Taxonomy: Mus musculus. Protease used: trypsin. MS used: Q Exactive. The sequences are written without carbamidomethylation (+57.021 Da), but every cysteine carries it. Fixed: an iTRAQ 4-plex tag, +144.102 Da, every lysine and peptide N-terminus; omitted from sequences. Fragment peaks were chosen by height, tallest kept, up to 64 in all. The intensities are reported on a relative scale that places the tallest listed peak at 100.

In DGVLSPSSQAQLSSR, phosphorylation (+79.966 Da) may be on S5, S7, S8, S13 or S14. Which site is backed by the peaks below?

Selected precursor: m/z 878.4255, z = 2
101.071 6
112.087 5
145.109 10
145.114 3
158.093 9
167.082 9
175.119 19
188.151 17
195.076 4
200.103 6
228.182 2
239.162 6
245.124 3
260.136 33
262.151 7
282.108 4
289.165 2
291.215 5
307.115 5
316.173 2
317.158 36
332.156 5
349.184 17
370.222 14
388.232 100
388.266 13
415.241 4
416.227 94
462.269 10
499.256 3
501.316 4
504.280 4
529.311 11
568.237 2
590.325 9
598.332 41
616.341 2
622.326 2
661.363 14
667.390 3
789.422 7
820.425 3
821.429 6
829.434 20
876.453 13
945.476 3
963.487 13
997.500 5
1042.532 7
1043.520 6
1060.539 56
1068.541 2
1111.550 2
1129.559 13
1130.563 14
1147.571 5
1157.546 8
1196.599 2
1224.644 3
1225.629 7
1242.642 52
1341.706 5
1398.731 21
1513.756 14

On the basis of y9 at 963.487 and y10 at 1060.539, the site that fits is S5, not S7. On the basis of y8 at 876.453, y9 at 963.487 and y10 at 1060.539, the site that fits is S5, not S8. The signal assigned to y3 at 349.184, y6 at 661.363 and y10 at 1060.539 is compatible with S5 and not with S13. The answer is S5, corresponding to DGVLS(+79.97)PSSQAQLSSR.

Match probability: 0.99
Assignments:
101.07 Q immonium
112.09 R-NH3 immonium
145.11 cleaved tag
158.09 y1-NH3
175.12 y1
200.10 int. QA
245.12 y2-NH3
260.14 b1
262.15 y2
289.17 a2
317.16 b2
332.16 y3-NH3
349.18 y3
388.23 a3
416.23 b3
462.27 y4
501.32 a4
529.31 b4
590.33 y5
598.33 b5-H3PO4
661.36 y6
789.42 y7
829.43 precursor-H3PO4 2+
876.45 y8
945.48 y9-H2O
963.49 y9
997.50 b9-H3PO4
1042.53 y10-H2O
1043.52 y10-NH3
1060.54 y10
1068.54 b10-H3PO4
1129.56 y11-H3PO4
1130.56 y11-H3PO4 iso1
1196.60 b11-H3PO4
1242.64 y12-H3PO4
1341.71 y13-H3PO4
1398.73 y14-H3PO4